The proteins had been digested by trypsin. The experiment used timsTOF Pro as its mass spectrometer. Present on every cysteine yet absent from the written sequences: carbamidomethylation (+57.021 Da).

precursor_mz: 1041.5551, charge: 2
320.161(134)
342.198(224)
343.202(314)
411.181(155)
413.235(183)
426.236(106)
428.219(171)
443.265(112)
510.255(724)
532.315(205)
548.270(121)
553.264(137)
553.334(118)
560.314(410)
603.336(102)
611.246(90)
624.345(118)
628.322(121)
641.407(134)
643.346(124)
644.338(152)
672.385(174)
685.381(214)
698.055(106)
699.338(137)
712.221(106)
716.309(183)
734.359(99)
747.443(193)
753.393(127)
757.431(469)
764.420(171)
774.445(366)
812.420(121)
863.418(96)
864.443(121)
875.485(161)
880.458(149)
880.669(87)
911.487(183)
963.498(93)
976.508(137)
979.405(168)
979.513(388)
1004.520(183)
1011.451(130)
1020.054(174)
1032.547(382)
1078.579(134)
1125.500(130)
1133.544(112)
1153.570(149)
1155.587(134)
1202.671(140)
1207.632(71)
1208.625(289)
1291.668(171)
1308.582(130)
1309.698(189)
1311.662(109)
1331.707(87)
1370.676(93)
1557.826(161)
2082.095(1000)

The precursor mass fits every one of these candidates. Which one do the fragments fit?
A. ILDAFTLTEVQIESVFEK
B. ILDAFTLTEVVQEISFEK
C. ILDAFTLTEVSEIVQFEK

Candidate B.

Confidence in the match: 0.99
Annotation: 320.161 [internal-AFT]; 342.198 [b(3)]; 413.235 [b(4)]; 510.255 [y(4)]; 532.315 [a(5)]; 560.314 [b(5)]; 643.346 [b(6)-18]; 734.359 [y(6)-18]; 753.393 [y(13)-17^2]; 774.445 [b(7)]; 863.418 [y(7)-17]; 875.485 [b(8)]; 880.458 [y(7)]; 976.508 [y(17)-17^2]; 979.513 [y(8)]; 1004.520 [b(9)]; 1032.547 [prec-18^2]; 1078.579 [y(9)]; 1202.671 [b(11)]; 1207.632 [y(10)]; 2082.095 [prec]